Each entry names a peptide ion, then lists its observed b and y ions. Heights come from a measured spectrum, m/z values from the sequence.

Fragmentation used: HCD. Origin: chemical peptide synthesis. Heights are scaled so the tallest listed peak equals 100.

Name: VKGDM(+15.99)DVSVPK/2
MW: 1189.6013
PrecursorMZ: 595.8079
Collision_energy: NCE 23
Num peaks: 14
147.113 2 y1
228.171 37 b2
244.166 100 y2
343.234 2 y3
400.219 8 b4
430.266 5 y4
529.334 13 y5
546.274 49 y10++
662.281 13 b6
761.350 5 b7
791.397 7 y7
848.382 8 b8
947.450 73 b9
963.445 86 y9

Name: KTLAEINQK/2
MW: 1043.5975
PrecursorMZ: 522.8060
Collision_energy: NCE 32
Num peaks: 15
147.113 15 y1
230.150 14 b2
275.171 13 y2
343.234 7 b3
389.214 38 y3
414.271 4 b4
502.298 27 y4
543.314 14 b5
631.341 23 y5
656.398 14 b6
702.378 55 y6
770.441 10 b7
815.462 93 y7
898.499 18 b8
916.510 100 y8

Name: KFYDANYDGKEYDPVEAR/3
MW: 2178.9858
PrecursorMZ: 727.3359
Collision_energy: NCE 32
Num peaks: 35
175.119 6 y1
246.156 21 y2
276.171 6 b2
286.164 5 y5++
375.199 4 y3
439.234 3 b3
474.267 2 y4
553.777 2 y9++
554.261 7 b4
571.320 100 y5
582.288 6 y10++
625.298 3 b5
639.802 2 y11++
666.299 5 b11++
686.347 14 y6
721.333 4 y12++
739.341 3 b6
747.830 2 b12++
778.355 5 y13++
805.344 6 b13++
813.873 8 y14++
849.410 21 y7
871.387 7 y15++
902.404 3 b7
903.404 1 b15++
952.919 11 y16++
978.453 24 y8
1017.431 9 b8
1026.453 10 y17++
1074.453 4 b9
1106.548 2 y9
1163.569 7 y10
1202.548 1 b10
1278.596 5 y11
1441.659 2 y12

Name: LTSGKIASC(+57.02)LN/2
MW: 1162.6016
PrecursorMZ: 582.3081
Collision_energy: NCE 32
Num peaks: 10
133.061 100 y1
215.139 48 b2
246.145 19 y2
487.287 9 b5
600.372 9 b6
671.409 10 b7
758.441 8 b8
918.471 51 b9
949.477 58 y9
1050.525 14 y10